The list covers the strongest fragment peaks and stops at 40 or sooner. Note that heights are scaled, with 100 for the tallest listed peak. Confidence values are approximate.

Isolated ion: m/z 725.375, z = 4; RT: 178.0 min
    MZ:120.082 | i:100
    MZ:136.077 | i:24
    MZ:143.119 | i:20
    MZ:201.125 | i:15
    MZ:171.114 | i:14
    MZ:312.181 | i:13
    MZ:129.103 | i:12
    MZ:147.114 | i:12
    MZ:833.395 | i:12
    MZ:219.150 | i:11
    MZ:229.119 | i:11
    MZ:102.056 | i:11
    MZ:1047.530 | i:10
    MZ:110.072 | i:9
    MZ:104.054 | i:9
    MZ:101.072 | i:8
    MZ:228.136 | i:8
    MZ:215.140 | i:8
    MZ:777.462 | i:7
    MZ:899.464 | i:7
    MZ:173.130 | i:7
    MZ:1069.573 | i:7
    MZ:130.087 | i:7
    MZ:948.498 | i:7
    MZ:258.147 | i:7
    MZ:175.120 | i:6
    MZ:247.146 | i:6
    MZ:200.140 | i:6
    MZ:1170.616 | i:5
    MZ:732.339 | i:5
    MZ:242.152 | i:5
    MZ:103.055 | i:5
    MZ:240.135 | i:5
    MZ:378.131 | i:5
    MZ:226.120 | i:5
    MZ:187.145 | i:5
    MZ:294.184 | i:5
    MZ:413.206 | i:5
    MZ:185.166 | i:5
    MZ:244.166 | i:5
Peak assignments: 147.114 [y1 +K] | 294.184 [y2 +F] | 899.464 [y15²⁺] | 1047.530 [b20²⁺] | 129.103 [y1-H2O] | 130.087 [y1-NH3] | 228.136 [GAV internal] | 242.152 [GLA internal] | 413.206 [DSPL internal] | 102.056 [immonium E] | 120.082 [immonium F]
Best candidate: FAGAVLDGLAGEKDVIEC[Carbamidomethyl]TFVDSPLFK
Certainty: 0.60
Measured neutral mass: 2897.471 Da

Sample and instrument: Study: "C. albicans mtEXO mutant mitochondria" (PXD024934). Species of origin: Candida albicans. Experimental condition: material: isolated mitochondria; extract: FASP trypsin digest. Proteolysis was carried out with trypsin. Fragmentation: HCD; instrument: LTQ Orbitrap Elite.